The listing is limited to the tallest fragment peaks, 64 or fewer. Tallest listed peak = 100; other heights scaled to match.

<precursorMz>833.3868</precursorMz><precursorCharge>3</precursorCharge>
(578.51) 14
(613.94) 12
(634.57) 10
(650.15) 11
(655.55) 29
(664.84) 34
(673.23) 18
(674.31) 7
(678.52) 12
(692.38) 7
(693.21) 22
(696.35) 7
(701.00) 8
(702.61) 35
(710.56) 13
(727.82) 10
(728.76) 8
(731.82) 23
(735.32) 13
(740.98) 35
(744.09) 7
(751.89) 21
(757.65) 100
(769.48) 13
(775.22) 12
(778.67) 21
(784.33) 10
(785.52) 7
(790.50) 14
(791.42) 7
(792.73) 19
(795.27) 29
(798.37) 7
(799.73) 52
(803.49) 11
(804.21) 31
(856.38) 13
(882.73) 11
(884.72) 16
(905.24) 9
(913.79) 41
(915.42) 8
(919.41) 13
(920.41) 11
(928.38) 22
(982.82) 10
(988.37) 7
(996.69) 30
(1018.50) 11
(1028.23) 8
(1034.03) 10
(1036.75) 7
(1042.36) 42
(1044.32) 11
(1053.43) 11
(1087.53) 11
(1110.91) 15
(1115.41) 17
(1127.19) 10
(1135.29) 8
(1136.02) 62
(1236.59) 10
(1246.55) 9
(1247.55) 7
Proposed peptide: DIPTSVSRSATMHAENQPC(+57.02)HLF
Conf.: secure, 99%
Modified residues: carbamidomethylation on C19
Calculated mass: 2497.1478 Da
Error: -3.7 ppm
Matched intensity: 39%
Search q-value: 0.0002
Protein: Probable electron transfer flavoprotein-ubiquinone oxidoreductase, mitochondrial (SPAC20G8.04c, P87111)
Organism: Schizosaccharomyces pombe
Residues the ladder does not order: P3-T4, S5-R8, S9-M12, H13-A14, N16-Q17, P18-C19, L21-F22
What each peak is: 757.65 = y20³⁺ | 1136.02 = y20²⁺ | 1042.36 = b19²⁺ | 913.79 = b17²⁺ | 740.98 = b20³⁺ | 795.27 = y21³⁺ | 778.67 = y13²⁺ or b21³⁺ | 673.23 = y5 | 1115.41 = y9 or b11 | 856.38 = b8 | 1044.32 = y8 | 727.82 = b14²⁺ | 1246.55 = b12 | 915.42 = y7 | 1247.55 = b12 13C | 1036.75 = y18²⁺ | 674.31 = y5 13C

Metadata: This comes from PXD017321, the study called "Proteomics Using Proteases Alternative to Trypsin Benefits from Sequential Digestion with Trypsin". The biological source of the sample is Schizosaccharomyces pombe OY26. Sample details: strain: oy26; material: whole cell lysate; extract: in-gel digest with AspN. Protein cleavage by Asp-N. Instrument: LTQ Orbitrap Elite; fragmentation: CID. MS2 resolution: low (0.5 m/z tolerance).